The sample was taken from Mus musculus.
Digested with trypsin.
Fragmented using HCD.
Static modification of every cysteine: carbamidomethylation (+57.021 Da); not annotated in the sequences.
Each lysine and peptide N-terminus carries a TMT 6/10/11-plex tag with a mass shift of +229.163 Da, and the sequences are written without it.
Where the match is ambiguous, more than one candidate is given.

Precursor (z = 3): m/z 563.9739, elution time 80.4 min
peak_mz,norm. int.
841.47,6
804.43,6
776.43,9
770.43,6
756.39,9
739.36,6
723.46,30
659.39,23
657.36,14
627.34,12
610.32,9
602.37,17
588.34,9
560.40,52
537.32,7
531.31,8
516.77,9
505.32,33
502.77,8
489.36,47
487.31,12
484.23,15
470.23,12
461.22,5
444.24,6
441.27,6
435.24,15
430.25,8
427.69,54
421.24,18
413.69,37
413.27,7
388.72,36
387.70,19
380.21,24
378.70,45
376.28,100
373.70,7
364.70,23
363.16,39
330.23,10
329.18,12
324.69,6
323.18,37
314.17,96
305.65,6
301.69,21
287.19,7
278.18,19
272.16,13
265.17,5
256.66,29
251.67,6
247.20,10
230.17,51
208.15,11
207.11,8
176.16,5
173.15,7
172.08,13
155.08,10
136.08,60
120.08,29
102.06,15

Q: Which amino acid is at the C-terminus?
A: Lysine (K)

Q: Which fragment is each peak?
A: y1 at 376.28 | b4-H3PO4 2+ at 314.17 | Y immonium at 136.08 | b5 2+ at 427.69 | y3 at 560.40 | cleaved tag at 230.17 | y2 at 489.36 | b5-H3PO4 2+ at 378.70 | b4 2+ at 363.16 | y4 at 723.46 | b3-H3PO4 2+ at 256.66 | b6-H3PO4 2+ at 435.24 | E immonium at 102.06 | b6 2+ at 484.23 | b4-H3PO4 at 627.34 | b7-H3PO4 2+ at 516.77 | b5-H3PO4 at 756.39 | precursor-H3PO4 3+ at 531.31 | b3 2+ at 305.65

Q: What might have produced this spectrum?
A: RGS[+79.9663]DELYAIK
Posterior probability: 99%

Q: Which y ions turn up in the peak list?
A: y1, y2, y3 and y4.